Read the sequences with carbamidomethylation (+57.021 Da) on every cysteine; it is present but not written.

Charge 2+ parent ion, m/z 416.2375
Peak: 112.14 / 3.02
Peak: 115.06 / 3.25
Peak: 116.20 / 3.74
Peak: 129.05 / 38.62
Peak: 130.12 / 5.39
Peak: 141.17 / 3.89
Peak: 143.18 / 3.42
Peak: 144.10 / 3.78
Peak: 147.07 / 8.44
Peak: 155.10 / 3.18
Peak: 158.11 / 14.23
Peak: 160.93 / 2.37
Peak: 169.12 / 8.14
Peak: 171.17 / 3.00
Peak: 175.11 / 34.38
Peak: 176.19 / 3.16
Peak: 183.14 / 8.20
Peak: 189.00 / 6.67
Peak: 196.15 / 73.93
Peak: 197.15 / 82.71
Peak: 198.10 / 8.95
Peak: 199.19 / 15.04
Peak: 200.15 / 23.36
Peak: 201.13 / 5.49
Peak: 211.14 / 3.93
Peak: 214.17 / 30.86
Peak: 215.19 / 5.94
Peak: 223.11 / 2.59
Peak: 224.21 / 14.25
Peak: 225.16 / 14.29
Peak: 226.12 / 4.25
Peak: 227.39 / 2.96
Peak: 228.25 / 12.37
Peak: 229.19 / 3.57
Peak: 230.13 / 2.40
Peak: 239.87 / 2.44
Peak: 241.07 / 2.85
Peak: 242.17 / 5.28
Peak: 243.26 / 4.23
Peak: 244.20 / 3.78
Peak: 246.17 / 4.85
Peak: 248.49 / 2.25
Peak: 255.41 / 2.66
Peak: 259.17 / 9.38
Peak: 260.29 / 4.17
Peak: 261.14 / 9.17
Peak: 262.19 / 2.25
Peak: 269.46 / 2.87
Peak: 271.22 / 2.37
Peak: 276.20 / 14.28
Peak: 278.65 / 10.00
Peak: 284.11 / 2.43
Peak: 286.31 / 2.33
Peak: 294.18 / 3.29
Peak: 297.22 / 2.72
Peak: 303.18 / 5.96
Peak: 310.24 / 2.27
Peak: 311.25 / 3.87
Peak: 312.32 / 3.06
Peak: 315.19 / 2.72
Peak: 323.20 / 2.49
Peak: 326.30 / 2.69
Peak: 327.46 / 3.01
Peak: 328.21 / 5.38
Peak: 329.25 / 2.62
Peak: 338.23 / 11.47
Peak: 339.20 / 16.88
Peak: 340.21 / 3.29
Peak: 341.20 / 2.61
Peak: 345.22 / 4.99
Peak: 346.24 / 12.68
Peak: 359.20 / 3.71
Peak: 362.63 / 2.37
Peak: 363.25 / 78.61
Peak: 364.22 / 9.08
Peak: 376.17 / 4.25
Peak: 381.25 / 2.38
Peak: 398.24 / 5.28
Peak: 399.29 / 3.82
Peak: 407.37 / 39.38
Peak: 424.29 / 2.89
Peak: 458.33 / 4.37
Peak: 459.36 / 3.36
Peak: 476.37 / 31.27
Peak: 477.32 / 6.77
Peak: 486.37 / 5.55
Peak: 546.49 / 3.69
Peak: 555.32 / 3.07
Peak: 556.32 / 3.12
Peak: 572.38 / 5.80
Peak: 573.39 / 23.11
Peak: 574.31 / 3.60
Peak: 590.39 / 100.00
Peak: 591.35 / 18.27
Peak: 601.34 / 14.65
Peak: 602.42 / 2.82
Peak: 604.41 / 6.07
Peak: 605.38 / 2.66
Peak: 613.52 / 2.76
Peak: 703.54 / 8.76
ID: QINISTR [0.99]
Modifications: none; Calculated mass: 830.4610 Da; Intensity explained: 50%; Bonds covered: 6 of 6; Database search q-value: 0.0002; Neutral mass: 830.460 Da; Residues the ladder does not order: none
Labelled peaks:
175.11: y1
276.20: y2
363.25: y3
476.37: y4
590.39: y5
703.54: y6
242.17: b2
556.32: b5
158.11: y1-NH3
259.17: y2-NH3
345.22: y3-H2O
346.24: y3-NH3
458.33: y4-H2O
572.38: y5-H2O
573.39: y5-NH3
224.21: b2-H2O
225.16: b2-NH3
338.23: b3-H2O
339.20: b3-NH3
214.17: a2
328.21: a3
407.37: precursor-H2O²⁺
364.22: y3+i
477.32: y4+i
574.31: y5-NH3+i
591.35: y5+i

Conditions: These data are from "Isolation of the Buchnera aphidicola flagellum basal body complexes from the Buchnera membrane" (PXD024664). The biological material was derived from Buchnera aphidicola str. APS (Acyrthosiphon pisum). Tests a procedure to isolate flagellum basal body complexes from the membrane of the aphid endosymbiont Buchnera aphidicola. Samples were taken at five successive purification steps (lysate, pH 10, first spin, third spin, final pellet) and analysed by proteomics to follow the enrichment of flagellum-related proteins. Sample conditions: strain: APS (symbiont of Acyrthosiphon pisum); material: Buchnera cells isolated from pea aphids; host: Acyrthosiphon pisum line LSR1, 4th instar. Digestion of the proteins employed trypsin. Spectrometer: Orbitrap Fusion. The fragment scans are low resolution (about ±0.5 m/z).